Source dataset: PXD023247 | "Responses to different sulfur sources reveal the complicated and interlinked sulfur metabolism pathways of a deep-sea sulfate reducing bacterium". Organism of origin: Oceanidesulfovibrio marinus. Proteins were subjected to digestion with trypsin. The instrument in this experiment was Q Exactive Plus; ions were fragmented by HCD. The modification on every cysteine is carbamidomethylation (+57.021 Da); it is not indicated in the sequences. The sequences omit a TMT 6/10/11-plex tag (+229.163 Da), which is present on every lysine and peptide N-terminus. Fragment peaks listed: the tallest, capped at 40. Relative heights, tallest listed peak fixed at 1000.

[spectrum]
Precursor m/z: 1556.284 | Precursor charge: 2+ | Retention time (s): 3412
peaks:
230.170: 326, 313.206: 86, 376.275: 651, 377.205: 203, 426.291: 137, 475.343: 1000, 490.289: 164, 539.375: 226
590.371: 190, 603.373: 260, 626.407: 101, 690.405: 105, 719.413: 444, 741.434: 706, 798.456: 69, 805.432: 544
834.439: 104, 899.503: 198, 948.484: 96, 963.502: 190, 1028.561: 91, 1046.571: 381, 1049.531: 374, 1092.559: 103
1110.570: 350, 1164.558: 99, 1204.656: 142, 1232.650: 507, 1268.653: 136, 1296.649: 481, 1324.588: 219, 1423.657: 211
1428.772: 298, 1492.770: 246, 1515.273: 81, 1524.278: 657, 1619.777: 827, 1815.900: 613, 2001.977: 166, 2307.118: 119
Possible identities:
1. M(ox)LLSDGTFWPVPVVCDTNDEDVK	very high, 99%
Modifications: oxidation on M1
Monoisotopic mass: 3110.5346 Da
Intensity explained: 97%
Backbone bonds with an ion: 19 of 22
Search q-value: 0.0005
Organism: Oceanidesulfovibrio marinus
Identified fragments: 230.170 = intact tag, 376.275 = y1, 377.205 = b1, 426.291 = b2-CH4SO, 475.343 = y2, 490.289 = b2, 539.375 = b3-CH4SO, 590.371 = y3, 603.373 = b3, 626.407 = b4-CH4SO, 690.405 = b4, 719.413 = y4, 741.434 = b5-CH4SO, 798.456 = b6-CH4SO, 805.432 = b5, 834.439 = y5, 899.503 = b7-CH4SO, 948.484 = y6, 963.502 = b7, 1046.571 = b8-CH4SO, 1049.531 = y7, 1092.559 = b8-H2O, 1110.570 = b8, 1164.558 = y8, 1232.650 = b9-CH4SO, 1268.653 = a9, 1296.649 = b9, 1324.588 = y9, 1423.657 = y10, 1428.772 = b11-CH4SO, 1492.770 = b11, 1524.278 = precursor-CH4SO^2+, 1619.777 = y12, 1815.900 = y14, 2001.977 = y15, 2307.118 = y18